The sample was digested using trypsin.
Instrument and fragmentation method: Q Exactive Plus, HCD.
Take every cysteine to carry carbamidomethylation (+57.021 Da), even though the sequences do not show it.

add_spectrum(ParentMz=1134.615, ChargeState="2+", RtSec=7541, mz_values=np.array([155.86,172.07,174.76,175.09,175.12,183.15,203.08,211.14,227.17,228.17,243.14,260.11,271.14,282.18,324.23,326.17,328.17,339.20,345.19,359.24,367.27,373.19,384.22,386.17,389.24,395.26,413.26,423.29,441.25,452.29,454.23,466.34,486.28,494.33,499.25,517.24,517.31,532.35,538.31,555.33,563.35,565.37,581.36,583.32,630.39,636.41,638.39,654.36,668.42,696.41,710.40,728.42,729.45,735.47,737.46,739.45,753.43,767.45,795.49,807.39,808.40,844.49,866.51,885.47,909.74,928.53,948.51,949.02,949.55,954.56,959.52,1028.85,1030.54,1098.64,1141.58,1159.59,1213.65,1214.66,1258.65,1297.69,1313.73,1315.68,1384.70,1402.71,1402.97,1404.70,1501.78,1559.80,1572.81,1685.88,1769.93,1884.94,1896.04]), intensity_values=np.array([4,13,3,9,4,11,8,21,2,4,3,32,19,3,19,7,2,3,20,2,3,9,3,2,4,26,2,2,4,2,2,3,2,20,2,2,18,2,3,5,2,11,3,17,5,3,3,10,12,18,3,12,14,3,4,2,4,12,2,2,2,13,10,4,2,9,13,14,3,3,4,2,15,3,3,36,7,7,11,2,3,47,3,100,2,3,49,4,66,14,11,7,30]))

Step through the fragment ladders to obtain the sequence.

The uncharged mass of the precursor at m/z 1134.615 (2+) is 2267.215 Da.

The y ions, taken from the C-terminus, build up from water plus a proton (19.018):
y1 175.12: +156.10 = R
y3 359.24: +184.12 = a gap, perhaps A + L/I
y5 517.31: +158.07 = a gap, perhaps A + S, or G + T
y6 630.39: +113.08 = L/I
y7 729.45: +99.06 = V
y8 844.49: +115.04 = D
y9 959.52: +115.03 = D
y10 1030.54: +71.02 = A
y11 1159.59: +129.05 = E
y12 1258.65: +99.06 = V
y13 1315.68: +57.03 = G
y14 1402.71: +87.03 = S
y15 1501.78: +99.07 = V
y16 1572.81: +71.03 = A
y17 1685.88: +113.07 = L/I
Subtracting the last y ion from MH+: 582.34 = a stretch of undetermined residues

Take a proton (1.007) as the start and read the b series from the N-terminus:
b2 203.08: +202.07 = a gap, perhaps A + M, or D + S
b3 260.11: +57.03 = G
b4 373.19: +113.08 = L/I
b6 583.32: +210.13 = a gap, perhaps L/I + P
b7 696.41: +113.09 = L/I
b8 767.45: +71.04 = A
b9 866.51: +99.06 = V

The steps fix <202.07>GL<210.13>LAVSGVEADDVL<158.07><184.12>R, where a mass stands for residues that they leave open. Each L may be isoleucine.

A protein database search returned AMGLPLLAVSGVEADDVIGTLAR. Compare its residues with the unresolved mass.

The gap of 202.07 is AM, calculated 202.078.
The gap of 210.13 is PL, calculated 210.137.
The gap of 158.07 is GT, calculated 158.069.
The gap of 184.12 is LA, calculated 184.121.
Whole peptide: calculated 2267.220 Da, measured 2267.215.

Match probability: 0.99
Fragment assignments:
  175.09 a2
  175.12 y1
  183.15 LP-CO internal
  203.08 b2
  211.14 LP internal
  227.17 LL internal
  260.11 b3
  324.23 LPL internal
  345.19 a4
  359.24 y3
  373.19 b4
  395.26 PLLA internal
  494.33 PLLAV internal
  517.31 y5
  555.33 a6
  581.36 PLLAVS internal
  583.32 b6
  630.39 y6
  668.42 a7
  696.41 b7
  729.45 y7
  739.45 a8
  767.45 b8
  844.49 y8
  866.51 b9
  948.51 y19^2
  959.52 y9
  1030.54 y10
  1141.58 y11-H2O
  1159.59 y11
  1258.65 y12
  1297.69 y13-H2O
  1315.68 y13
  1384.70 y14-H2O
  1402.71 y14
  1501.78 y15
  1572.81 y16
  1685.88 y17
  1896.04 y19